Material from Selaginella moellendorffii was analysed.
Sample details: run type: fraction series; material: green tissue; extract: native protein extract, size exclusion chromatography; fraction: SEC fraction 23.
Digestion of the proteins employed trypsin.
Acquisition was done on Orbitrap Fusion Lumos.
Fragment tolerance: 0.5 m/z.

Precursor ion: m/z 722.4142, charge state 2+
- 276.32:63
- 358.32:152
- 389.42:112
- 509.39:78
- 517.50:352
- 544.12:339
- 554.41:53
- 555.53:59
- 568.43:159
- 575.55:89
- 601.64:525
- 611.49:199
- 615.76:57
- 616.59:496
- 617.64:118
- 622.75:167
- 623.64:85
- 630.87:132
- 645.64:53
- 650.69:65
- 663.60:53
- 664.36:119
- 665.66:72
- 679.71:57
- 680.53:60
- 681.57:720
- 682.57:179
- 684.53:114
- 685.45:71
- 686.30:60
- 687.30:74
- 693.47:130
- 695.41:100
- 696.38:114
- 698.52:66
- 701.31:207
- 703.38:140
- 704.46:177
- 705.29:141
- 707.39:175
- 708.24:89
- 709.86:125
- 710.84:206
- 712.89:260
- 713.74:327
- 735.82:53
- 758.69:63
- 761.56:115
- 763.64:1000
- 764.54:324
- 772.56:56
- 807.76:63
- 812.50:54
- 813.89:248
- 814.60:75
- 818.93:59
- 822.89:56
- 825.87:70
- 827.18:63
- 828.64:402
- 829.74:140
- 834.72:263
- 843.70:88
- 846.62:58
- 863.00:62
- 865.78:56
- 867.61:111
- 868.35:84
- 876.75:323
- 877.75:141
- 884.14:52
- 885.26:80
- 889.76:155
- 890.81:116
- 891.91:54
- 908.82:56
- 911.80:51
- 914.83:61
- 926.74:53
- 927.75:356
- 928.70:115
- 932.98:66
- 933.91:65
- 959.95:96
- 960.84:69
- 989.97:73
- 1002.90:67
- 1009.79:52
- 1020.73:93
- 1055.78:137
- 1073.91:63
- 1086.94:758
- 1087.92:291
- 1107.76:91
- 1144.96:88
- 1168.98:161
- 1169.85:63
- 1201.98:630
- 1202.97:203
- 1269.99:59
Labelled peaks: 276.32 = y2+, 389.42 = y3+, 517.50 = y4+, 616.59 = y5+, 763.64 = y6+, 876.75 = y7+, 1086.94 = y9+, 544.12 = y9++, 1201.98 = y10+, 601.64 = y10++, 358.32 = b3+, 568.43 = b5+, 681.57 = b6+, 828.64 = b7+, 927.75 = b8+, 1055.78 = b9+, 1168.98 = b10+, 1269.99 = b11+, 663.60 = b6-H2O+, 713.74 = parent-H2O++, 617.64 = y5+ isotope, 682.57 = b6+ isotope, 764.54 = y6+ isotope, 829.74 = b7+ isotope, 877.75 = y7+ isotope, 928.70 = b8+ isotope, 1087.92 = y9+ isotope, 1169.85 = b10+ isotope, 1202.97 = y10+ isotope
Leading candidate: IEDPLLFVQITR
Certainty: secure
Molecular formula: C67H110N16O19
Calculated monoisotopic mass: 1442.8133 Da
Cleavages seen: 9 of 11
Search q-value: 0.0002
Measured neutral mass: 1442.814 Da
Residues the ladder does not order: I1-E2, P4-L5